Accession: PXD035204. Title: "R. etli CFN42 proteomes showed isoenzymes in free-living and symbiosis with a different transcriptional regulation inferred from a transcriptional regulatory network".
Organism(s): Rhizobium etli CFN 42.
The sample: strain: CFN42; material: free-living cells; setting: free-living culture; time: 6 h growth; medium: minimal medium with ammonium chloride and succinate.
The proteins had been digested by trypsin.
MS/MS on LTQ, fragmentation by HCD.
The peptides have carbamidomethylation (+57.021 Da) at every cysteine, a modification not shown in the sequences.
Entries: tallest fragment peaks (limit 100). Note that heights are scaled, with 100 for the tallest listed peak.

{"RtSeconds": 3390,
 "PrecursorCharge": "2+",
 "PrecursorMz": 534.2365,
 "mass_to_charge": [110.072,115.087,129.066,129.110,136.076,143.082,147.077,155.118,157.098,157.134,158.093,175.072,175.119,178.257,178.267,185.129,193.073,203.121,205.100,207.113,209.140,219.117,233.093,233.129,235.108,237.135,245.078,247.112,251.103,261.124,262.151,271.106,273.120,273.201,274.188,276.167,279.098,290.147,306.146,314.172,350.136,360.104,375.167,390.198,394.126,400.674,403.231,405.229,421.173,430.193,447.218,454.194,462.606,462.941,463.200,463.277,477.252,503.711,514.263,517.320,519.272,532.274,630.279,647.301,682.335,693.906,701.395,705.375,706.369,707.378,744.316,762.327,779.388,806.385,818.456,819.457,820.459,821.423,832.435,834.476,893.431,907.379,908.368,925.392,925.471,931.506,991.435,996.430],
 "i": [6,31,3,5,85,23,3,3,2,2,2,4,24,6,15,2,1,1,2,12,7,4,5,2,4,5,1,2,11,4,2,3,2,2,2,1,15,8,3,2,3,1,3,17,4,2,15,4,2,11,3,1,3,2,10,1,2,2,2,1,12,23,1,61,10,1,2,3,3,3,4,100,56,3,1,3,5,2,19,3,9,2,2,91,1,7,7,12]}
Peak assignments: y_1 (175.119); y_2 (290.147); y_3 (403.231); y_4 (532.274); y_5 (647.301); y_6 (762.327); y_7 (925.392); y_7^2+ (463.200); y_8 (996.430); b_2 (143.082); b_3 (306.146); b_4 (421.173); y_1-NH3 (158.093); y_2-NH3 (273.120); y_4-H2O (514.263); y_5-NH3 (630.279); y_6-H2O (744.316); y_7-H2O (907.379); y_7-NH3 (908.368); y_7-H2O^2+ (454.194); a_2 (115.087); int. AY-CO (207.113); int. AY (235.108); int. DE (245.078); int. YD-CO (251.103); int. YD (279.098); int. AYD (350.136); int. DDE (360.104); int. YDD (394.126); imm Y (136.076)
Rank 1: AAYDDELDR [near certain, 99%]
Modifications: none | Elemental formula: C44H66N12O19 | Theoretical neutral mass: 1066.4567 Da | Error: +1.6 ppm | Matched intensity: 65% | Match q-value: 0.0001 | Organism: Rhizobium etli | Precursor neutral mass: 1066.458 Da